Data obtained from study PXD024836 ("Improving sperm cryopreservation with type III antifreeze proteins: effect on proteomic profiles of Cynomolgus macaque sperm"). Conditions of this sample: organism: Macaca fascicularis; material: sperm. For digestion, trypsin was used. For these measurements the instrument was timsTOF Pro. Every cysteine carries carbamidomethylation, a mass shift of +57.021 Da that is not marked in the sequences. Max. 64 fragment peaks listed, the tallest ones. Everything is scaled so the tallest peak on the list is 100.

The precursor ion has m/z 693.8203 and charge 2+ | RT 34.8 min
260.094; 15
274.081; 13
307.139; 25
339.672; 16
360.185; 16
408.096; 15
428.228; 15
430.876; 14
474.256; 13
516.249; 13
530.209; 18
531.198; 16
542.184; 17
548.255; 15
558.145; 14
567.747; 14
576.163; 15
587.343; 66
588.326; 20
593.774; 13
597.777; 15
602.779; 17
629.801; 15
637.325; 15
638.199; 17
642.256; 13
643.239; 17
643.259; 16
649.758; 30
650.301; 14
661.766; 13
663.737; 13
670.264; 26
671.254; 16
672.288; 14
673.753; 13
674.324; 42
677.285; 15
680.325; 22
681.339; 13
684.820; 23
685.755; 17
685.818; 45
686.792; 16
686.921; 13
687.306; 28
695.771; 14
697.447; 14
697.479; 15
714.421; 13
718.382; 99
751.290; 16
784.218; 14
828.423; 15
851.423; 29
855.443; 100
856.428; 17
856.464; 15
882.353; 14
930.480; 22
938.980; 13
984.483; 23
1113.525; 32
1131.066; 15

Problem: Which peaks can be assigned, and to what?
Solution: y4+ = 474.256, y5+ +I = 587.343, y6+ +M = 718.382, y7+ +H = 855.443, y7++ = 428.228, y8+ +E = 984.483, y9+ +E = 1113.525, y10++ +W = 650.301, y9-H2O++ = 548.255, prec-H2O++ = 684.820

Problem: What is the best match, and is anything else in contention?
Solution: SWEEHMIEIGR
Posterior probability: 99%
Alternative assignments: none

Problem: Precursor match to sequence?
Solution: The m/z should be 693.8272 in theory, so the error is -9.9 ppm.